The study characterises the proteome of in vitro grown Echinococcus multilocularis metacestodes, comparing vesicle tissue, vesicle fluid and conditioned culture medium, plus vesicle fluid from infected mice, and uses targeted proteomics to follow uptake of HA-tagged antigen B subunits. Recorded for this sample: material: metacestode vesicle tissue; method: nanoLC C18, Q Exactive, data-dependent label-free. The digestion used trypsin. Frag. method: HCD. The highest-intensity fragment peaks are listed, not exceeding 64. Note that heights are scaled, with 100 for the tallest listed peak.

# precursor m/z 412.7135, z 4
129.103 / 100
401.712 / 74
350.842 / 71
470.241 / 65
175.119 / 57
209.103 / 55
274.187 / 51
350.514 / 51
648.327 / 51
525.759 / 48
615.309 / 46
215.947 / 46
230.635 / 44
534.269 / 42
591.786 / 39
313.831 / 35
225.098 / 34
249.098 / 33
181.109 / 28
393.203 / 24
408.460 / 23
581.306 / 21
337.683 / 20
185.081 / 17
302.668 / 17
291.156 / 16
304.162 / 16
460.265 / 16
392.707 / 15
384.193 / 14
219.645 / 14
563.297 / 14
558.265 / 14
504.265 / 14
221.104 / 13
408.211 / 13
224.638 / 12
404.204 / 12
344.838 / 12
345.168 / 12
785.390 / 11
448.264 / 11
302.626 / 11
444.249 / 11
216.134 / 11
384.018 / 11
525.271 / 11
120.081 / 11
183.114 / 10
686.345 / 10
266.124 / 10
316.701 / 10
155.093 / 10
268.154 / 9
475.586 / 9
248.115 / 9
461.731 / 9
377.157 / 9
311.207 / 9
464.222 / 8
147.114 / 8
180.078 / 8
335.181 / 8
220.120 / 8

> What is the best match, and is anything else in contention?
HSKLDQHQVDRER
Confidence: 0.99

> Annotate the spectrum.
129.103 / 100 unknown
401.712 / 74 y6²⁺
350.842 / 71 unknown
470.241 / 65 y7²⁺
175.119 / 57 y1
209.103 / 55 unknown
274.187 / 51 unknown
350.514 / 51 unknown
648.327 / 51 y10²⁺
525.759 / 48 y8-NH3²⁺
615.309 / 46 unknown
215.947 / 46 unknown
230.635 / 44 y3²⁺
534.269 / 42 y8²⁺
591.786 / 39 y9²⁺
313.831 / 35 y7³⁺
225.098 / 34 b2
249.098 / 33 unknown
181.109 / 28 unknown
393.203 / 24 y6-NH3²⁺
408.460 / 23 precursor-NH3⁴⁺
581.306 / 21 b5
337.683 / 20 y5²⁺
185.081 / 17 unknown
302.668 / 17 unknown
291.156 / 16 b5²⁺
304.162 / 16 y2
460.265 / 16 y3
392.707 / 15 y6-H2O²⁺
384.193 / 14 unknown
219.645 / 14 unknown
563.297 / 14 b5-H2O
558.265 / 14 y4-NH3
504.265 / 14 y12³⁺
221.104 / 13 unknown
408.211 / 13 precursor-H2O⁴⁺
224.638 / 12 b4-H2O²⁺
404.204 / 12 unknown
344.838 / 12 unknown
345.168 / 12 unknown
785.390 / 11 y6-NH3
448.264 / 11 b4-H2O
302.626 / 11 unknown
444.249 / 11 SKLD internal
216.134 / 11 SK internal
384.018 / 11 unknown
525.271 / 11 y8-H2O²⁺
120.081 / 11 unknown
183.114 / 10 unknown
686.345 / 10 unknown
266.124 / 10 QH internal
316.701 / 10 unknown
155.093 / 10 unknown
268.154 / 9 unknown
475.586 / 9 unknown
248.115 / 9 unknown
461.731 / 9 y7-NH3²⁺
377.157 / 9 unknown
311.207 / 9 unknown
464.222 / 8 unknown
147.114 / 8 unknown
180.078 / 8 unknown
335.181 / 8 b3-H2O
220.120 / 8 unknown